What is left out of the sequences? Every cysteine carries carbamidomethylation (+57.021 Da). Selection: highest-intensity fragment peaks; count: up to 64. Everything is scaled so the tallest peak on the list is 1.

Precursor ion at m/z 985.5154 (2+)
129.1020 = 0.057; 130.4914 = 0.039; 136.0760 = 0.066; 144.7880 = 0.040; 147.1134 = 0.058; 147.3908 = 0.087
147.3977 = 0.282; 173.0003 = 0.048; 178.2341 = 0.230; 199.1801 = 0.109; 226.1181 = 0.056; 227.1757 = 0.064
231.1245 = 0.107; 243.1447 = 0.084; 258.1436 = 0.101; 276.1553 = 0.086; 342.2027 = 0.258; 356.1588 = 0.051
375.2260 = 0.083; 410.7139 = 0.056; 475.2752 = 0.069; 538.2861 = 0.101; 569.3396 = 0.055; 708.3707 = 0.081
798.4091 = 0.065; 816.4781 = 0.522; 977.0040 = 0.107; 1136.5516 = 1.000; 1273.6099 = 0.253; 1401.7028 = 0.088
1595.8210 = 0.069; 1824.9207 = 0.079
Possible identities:
  IIDINKHPDADSLYVEK, probability 99%
Modified residues: none
Formula: C88H140N22O29
Protein's organism: Trichoplusia ni
Precursor neutral mass: 1969.016 Da
Peak annotations:
129.1020,y1-H2O
136.0760,imm. Y
147.1134,y1
199.1801,a2
227.1757,b2
243.1447,int NK
258.1436,y2-H2O
276.1553,y2
342.2027,b3
375.2260,y3
538.2861,y4
708.3707,b13-NH3^2
798.4091,b14^2
816.4781,b7-H2O
977.0040,precursor-NH3^2
1136.5516,y10
1273.6099,y11
1401.7028,y12
1595.8210,b14

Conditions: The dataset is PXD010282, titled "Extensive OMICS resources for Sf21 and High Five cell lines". The study's record names Spodoptera frugiperda and Trichoplusia ni. The sample: strain: High Five; material: cells; extract: tryptic peptides, high pH reversed-phase prefractionated; method: MaxQuant Andromeda peak list, HCD FTMS. The peptides come from proteins digested with trypsin. Processing: isotope clusters collapsed and converted to charge 1; other peaks left as measured.